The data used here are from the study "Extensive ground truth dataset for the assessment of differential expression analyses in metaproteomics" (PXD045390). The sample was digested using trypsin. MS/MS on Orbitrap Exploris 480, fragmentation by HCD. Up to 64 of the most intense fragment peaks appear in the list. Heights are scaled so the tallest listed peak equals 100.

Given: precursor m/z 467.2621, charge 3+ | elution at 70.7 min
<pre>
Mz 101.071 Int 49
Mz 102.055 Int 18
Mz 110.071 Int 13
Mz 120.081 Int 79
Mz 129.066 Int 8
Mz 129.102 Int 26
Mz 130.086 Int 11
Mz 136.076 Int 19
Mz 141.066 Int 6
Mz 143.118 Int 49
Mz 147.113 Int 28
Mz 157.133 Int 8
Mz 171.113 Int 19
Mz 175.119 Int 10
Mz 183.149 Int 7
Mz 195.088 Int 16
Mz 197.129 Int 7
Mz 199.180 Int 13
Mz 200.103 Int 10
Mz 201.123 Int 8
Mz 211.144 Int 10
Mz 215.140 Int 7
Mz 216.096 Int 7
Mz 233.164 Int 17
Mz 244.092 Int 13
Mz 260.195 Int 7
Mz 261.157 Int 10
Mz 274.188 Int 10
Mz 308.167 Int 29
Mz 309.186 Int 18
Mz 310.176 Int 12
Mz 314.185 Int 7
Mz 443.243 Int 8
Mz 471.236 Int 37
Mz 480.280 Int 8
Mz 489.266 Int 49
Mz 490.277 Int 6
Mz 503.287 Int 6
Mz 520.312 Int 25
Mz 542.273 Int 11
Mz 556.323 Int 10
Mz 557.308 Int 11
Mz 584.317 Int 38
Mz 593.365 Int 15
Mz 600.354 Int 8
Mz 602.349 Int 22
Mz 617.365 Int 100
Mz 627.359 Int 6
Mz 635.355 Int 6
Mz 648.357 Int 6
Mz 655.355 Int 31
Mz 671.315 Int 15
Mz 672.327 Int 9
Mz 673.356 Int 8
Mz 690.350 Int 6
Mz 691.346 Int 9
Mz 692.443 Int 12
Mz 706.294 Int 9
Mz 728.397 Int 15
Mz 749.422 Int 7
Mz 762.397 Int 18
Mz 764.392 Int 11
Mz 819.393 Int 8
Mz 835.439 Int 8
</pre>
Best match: GHLYIAQPPLYK, 99%
Modified residues: none
Theoretical neutral mass: 1398.7660 Da
Share of listed intensity explained: 52%
Cleavages seen: 10 of 11
Precursor neutral mass: 1398.764 Da
Marked peaks:
101.07  Q immonium
110.07  H immonium
129.10  y1-H2O
130.09  y1-NH3
136.08  Y immonium
147.11  y1
183.15  internal-PL-CO
195.09  b2
200.10  internal-AQ
211.14  internal-PL
308.17  b3
309.19  y5++
310.18  y2
443.24  a4
471.24  b4
489.27  b9++
503.29  y4-NH3
520.31  y4
556.32  a5
584.32  b5
617.37  y5
627.36  a6
655.36  b6
728.40  y6-NH3